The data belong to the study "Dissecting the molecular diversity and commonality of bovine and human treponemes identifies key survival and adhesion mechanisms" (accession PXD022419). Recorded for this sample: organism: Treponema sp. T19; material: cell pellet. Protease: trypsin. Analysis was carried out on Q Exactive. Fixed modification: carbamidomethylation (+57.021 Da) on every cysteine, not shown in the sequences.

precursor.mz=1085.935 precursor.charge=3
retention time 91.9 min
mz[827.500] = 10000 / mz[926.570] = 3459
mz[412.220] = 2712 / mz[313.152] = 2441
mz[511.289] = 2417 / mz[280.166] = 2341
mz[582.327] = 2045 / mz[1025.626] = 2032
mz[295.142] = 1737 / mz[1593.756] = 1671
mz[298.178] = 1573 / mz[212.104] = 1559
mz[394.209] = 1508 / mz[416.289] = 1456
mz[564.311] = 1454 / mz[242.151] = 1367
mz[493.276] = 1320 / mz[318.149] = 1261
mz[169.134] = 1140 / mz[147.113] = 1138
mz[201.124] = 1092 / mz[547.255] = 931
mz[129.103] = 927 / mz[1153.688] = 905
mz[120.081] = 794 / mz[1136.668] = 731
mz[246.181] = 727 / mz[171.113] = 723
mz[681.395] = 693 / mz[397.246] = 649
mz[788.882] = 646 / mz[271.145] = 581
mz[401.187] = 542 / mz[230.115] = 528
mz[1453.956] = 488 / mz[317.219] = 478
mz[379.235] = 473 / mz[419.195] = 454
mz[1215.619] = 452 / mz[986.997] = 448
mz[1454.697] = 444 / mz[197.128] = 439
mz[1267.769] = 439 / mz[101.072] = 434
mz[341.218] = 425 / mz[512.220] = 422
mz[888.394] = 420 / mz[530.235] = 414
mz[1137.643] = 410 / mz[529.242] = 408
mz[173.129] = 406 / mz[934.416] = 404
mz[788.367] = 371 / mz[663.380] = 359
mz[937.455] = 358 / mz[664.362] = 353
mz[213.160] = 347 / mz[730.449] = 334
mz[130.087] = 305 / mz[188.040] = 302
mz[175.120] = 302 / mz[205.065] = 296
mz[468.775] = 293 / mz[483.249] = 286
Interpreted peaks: y1 (147.11), y2 (246.18), y3 (317.22), y4 (416.29), y7 (730.45), y8 (827.50), y9 (926.57), y10 (1025.63), y11 (1153.69), b2 (171.11), b3 (318.15), b4 (419.20), b5 (547.26), b14 (1593.76), y1-H2O (129.10), y1-NH3 (130.09), y11-NH3 (1136.67), b4-H2O (401.19), b5-H2O (529.24), b5-NH3 (530.24), b17-NH3 2+ (937.46), b18-NH3 2+ (987.00), internal PV-CO (169.13), internal VT-CO (173.13), internal PV (197.13), internal VT (201.12), internal GM[Oxidation] (205.07), internal PN (212.10), internal VL (213.16), internal TQ (230.12), internal QL (242.15), internal TPV-H2O (280.17), internal PNT-H2O (295.14), internal TPV (298.18), internal PNT (313.15), internal VLQ (341.22), internal PVTV (397.25), internal VPNT (412.22), internal PNTVV (511.29), internal PNTVVA (582.33), Imm-Q (101.07), Imm-F (120.08)
Rank 1: IGM[Oxidation]TQLFDDEGRLTPVTVLQVVPNTVVAVK
Reliability: good, 90%
PTMs: oxidation on M3 | Elemental formula: C145H243N37O45S